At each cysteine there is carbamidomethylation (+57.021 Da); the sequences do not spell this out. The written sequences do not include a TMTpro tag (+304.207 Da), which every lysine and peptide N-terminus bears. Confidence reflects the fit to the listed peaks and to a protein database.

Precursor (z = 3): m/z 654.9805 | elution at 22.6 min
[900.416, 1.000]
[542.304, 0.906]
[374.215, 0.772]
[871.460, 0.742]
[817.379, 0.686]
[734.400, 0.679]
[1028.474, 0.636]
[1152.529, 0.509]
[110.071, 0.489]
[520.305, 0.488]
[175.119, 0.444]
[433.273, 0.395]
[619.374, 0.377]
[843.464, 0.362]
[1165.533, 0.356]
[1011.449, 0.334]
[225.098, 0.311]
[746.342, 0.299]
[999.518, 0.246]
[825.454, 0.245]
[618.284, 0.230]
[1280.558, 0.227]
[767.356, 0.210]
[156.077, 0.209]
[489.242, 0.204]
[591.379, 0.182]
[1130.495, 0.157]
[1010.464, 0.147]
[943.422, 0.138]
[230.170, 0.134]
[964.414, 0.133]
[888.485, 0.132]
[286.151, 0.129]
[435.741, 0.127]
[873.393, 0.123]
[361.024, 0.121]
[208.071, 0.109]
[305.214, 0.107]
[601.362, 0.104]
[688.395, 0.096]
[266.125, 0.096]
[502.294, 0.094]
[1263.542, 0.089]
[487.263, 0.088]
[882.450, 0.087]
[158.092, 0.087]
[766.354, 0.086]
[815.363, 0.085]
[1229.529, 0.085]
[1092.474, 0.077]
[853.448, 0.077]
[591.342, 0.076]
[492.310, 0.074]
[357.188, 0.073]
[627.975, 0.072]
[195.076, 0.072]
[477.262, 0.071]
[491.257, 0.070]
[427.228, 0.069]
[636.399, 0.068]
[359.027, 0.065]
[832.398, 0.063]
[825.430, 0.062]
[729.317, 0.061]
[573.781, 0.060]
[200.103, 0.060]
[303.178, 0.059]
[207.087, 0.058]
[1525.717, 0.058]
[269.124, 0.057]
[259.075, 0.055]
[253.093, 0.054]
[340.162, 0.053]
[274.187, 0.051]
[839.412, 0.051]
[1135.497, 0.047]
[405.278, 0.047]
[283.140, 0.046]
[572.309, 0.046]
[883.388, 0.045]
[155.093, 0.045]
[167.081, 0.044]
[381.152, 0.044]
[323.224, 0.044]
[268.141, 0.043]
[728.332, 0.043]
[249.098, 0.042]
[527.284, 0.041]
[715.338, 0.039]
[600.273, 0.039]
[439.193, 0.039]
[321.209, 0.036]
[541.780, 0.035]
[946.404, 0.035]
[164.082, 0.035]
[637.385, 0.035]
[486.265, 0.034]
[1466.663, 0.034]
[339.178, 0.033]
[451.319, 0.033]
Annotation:
110.071	imm H
158.092	y1-NH3
175.119	y1
200.103	int AQ
225.098	int N(deam)H-CO
253.093	int N(deam)H
266.125	int HQ
286.151	y2-NH3
303.178	y2
305.214	cleaved tag
357.188	y3-NH3
374.215	y3
381.152	int N(deam)HQ
405.278	a1
427.228	b5-H2O²⁺
433.273	b1
439.193	int SVN(deam)H
489.242	y4
491.257	b6-H2O²⁺
492.310	a2
502.294	b2-H2O
520.305	b2
573.781	b7²⁺
591.379	a3
600.273	y5-H2O
601.362	b3-H2O
618.284	y5
619.374	b3
728.332	y6-H2O
729.317	y6-NH3
734.400	b4
746.342	y6
817.379	y7
843.464	a5
853.448	b5-H2O
871.460	b5
900.416	y8-CH4SO
946.404	y8-H2O
964.414	y8
999.518	b6
1028.474	y9-CH4SO
1092.474	y9
1165.533	y10-CH4SO
1229.529	y10
1280.558	y11-CH4SO
1466.663	y13-CH4SO
1525.717	b11-CH4SO
Candidates, best first:
1) QSVN(deam)HQM(ox)AQEDAQR | confident
Modified residues: deamidation on N4 and oxidation on M7 | Elemental formula: C72[13C]7H128N24[15N]2O30S | Calculated mass: 1961.9186 Da | Cleavages seen: 13 of 13 | Protein: Annexin A7 (Anxa7, Q07076) | Protein positions: 310-323 | Taxon: Mus musculus | Order not fixed by the main ion series: none

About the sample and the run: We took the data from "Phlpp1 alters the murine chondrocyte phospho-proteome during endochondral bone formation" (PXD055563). The sample originates from Mus musculus. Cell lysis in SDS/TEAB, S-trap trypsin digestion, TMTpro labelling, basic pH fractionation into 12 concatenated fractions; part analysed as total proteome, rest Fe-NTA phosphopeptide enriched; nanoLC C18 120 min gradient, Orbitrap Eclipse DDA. Recorded for this sample: material: chondrocytes; extract: total protein (unenriched); fraction: 07. The protease used was trypsin.